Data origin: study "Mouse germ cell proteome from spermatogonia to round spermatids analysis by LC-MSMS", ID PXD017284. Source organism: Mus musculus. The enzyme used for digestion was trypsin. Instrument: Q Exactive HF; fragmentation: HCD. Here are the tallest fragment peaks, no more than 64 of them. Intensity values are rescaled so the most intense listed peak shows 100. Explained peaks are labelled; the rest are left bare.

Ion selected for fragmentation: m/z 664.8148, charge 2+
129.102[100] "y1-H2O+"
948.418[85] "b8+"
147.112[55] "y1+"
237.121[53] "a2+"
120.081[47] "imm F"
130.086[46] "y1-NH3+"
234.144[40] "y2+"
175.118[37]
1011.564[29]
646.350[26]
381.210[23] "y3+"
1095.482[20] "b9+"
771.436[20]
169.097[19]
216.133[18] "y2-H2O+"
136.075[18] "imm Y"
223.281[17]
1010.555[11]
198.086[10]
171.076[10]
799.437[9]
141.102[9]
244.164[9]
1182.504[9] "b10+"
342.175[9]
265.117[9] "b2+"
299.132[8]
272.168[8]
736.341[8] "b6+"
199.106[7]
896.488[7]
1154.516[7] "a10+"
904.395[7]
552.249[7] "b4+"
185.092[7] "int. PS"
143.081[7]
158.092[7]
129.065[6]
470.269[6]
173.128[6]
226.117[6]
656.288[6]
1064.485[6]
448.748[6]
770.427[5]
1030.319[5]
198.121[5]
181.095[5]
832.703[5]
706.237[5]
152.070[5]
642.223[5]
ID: TYMRPSPDFSK
Estimated confidence: 99%
Precursor error: -6.0 ppm | Matched intensity: 61% | Bond coverage: 6 of 10 | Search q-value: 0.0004 | Neutral mass: 1327.615 Da | Order taken from the database: T1-Y2, M3-R4, P5-S6, P7-D8